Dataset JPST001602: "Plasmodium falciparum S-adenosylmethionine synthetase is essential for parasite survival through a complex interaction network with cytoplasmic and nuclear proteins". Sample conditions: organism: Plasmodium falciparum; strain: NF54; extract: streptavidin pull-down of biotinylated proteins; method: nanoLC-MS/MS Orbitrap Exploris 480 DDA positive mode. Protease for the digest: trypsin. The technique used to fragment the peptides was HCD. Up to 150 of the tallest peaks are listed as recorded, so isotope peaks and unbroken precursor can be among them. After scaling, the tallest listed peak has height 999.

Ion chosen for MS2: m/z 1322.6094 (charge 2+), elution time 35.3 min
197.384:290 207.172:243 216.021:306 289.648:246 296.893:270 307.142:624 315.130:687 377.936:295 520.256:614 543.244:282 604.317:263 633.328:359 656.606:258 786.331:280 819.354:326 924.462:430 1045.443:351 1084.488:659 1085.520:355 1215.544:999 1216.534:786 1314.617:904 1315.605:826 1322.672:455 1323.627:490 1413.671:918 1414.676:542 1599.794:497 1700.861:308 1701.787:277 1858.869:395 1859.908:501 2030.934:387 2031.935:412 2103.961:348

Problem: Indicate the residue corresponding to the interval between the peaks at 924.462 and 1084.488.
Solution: The separation is 160.026, consistent with cysteine (C) with carbamidomethylation at residue mass 160.031.

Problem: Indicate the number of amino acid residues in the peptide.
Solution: A total of 25 residues.

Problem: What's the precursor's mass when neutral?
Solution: Neutral mass = 2 × (m/z − 1.00728) = 2643.204 Da.

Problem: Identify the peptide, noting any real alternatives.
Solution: AQDVEAGDGTTSVVVMC[+57.0215]GSFLNVC[+57.0215]K
Assignment confidence: 99%
Other possibilities: none in contention

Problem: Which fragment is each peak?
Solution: y2 307.142; b3 315.130; y4 520.256; b5 543.244; y5 633.328; b8 786.331; y8 924.462; b11 1045.443; y9 1084.488; y10 1215.544; y11 1314.617; y12 1413.671; y12+i 1414.676; y14 1599.794; y17 1858.869; y19 2030.934; y19+i 2031.935

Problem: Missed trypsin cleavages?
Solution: It has none.